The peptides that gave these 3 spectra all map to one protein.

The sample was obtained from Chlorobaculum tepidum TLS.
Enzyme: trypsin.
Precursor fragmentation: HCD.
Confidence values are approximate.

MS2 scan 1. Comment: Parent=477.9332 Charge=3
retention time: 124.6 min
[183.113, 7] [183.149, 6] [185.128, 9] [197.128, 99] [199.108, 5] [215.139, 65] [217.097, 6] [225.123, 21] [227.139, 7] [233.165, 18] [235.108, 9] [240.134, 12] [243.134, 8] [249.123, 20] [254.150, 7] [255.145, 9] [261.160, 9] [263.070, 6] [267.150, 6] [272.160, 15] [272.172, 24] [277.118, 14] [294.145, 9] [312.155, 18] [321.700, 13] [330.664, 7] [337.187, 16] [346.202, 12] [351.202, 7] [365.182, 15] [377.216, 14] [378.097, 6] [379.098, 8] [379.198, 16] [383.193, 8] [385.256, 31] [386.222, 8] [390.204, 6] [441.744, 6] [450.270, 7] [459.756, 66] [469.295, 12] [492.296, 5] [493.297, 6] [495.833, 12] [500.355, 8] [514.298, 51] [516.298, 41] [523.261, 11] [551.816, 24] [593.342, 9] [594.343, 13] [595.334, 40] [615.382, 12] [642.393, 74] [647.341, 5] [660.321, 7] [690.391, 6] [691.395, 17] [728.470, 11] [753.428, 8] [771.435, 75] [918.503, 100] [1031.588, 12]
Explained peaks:
272.17 y2 +PR
385.26 y3 +L
514.30 y4 +E
642.39 y5 +K
321.70 y5 2+
771.44 y6 +E
386.22 y6 2+
1031.59 y8 +IF
516.30 y8 2+
551.82 y9 2+ +A
595.33 y10 2+ +S
243.13 b2 +EL
255.15 y2-NH3
753.43 y6-H2O
377.22 y6-H2O 2+
225.12 b2-H2O
312.16 b3-H2O
383.19 b4-H2O
215.14 a2
185.13 AI internal
233.17 IF-CO internal
249.12 FE-CO internal
254.15 LSA-H2O internal
261.16 IF internal
272.16 LSA internal
277.12 FE internal
390.20 IFE internal
Leading candidate: ELSAIFEKELPR
Reliability: 0.99

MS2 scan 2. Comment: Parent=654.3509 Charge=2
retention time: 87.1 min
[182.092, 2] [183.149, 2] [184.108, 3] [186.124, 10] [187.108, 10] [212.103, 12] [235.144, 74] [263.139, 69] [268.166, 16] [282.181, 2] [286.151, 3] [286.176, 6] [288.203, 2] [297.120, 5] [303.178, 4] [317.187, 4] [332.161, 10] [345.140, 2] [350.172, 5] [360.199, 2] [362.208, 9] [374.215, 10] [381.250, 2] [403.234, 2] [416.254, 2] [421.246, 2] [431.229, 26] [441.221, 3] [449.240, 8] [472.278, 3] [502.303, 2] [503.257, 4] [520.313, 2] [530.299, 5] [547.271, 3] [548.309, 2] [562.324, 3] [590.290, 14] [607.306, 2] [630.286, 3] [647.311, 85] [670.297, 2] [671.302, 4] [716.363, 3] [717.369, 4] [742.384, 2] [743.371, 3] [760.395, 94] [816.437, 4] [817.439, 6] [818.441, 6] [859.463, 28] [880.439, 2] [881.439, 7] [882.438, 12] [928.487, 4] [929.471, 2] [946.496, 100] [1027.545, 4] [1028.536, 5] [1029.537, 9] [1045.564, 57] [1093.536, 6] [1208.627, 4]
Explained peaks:
303.18 y2 +QR
374.22 y3 +A
503.26 y4 +E
590.29 y5 +S
647.31 y6 +G
760.40 y7 +I
859.46 y8 +V
946.50 y9 +S
1045.56 y10 +V
1208.63 y11 +Y
263.14 b2 +VY
362.21 b3 +V
449.24 b4 +S
548.31 b5 +V
286.15 y2-NH3
630.29 y6-NH3
742.38 y7-H2O
743.37 y7-NH3
928.49 y9-H2O
929.47 y9-NH3
1027.55 y10-H2O
1028.54 y10-NH3
431.23 b4-H2O
530.30 b5-H2O
235.14 a2
421.25 a4
520.31 a5
187.11 VS internal
268.17 VSV-H2O internal
286.18 VSV internal
332.16 YVS-H2O internal
345.14 GSEA internal
350.17 YVS internal
Leading candidate: VYVSVIGSEAQR
Reliability: 0.99

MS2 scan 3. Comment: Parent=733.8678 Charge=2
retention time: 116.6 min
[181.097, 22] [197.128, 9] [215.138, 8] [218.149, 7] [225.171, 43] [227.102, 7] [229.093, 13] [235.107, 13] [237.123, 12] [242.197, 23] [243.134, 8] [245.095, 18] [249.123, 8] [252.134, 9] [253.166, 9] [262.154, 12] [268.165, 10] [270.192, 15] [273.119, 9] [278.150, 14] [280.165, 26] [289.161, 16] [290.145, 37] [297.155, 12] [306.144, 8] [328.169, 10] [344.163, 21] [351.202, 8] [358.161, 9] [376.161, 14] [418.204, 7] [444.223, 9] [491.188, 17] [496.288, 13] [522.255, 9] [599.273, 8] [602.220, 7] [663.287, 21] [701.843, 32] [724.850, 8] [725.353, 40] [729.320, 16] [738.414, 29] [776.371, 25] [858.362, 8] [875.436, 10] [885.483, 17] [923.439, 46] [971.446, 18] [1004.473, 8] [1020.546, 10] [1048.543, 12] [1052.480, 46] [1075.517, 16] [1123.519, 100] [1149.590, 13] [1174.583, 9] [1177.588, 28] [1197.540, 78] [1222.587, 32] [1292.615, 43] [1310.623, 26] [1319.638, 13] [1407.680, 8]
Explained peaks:
290.15 y2 +DR
729.32 y5 +FYE
858.36 y6 +E
971.45 y7 +L
1197.54 y9 +PE
599.27 y9 2+
1310.62 y10 +I
270.19 b2 +RI
496.29 b4 +PE
738.41 b6 +LE
885.48 b7 +F
1048.54 b8 +Y
1177.59 b9 +E
1292.62 b10 +D
273.12 y2-NH3
253.17 b2-NH3
242.20 a2
1020.55 a8
1149.59 a9
725.35 precursor-NH3 2+
Leading candidate: RIPELEFYEDR
Reliability: 0.99
Likely co-fragmented peptide: M[Oxidation]PVAEFLNMENR, charge 2, m/z 733.84; its peaks: b2 245.10, y2 289.16, b3 344.16, y3 418.20, y5 663.29, y6 776.37, y7 923.44, y8 1052.48, y9 1123.52, y10 1222.59, y11 1319.64

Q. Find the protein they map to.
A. Ribosome-binding factor A (rbfA, Q8KFT0).

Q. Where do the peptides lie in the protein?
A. ELSAIFEKELPR (15-26), VYVSVIGSEAQR (47-58), RIPELEFYEDR (86-96).

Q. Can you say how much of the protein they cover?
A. The sequence coverage is 35 of 120 residues, equal to 29%.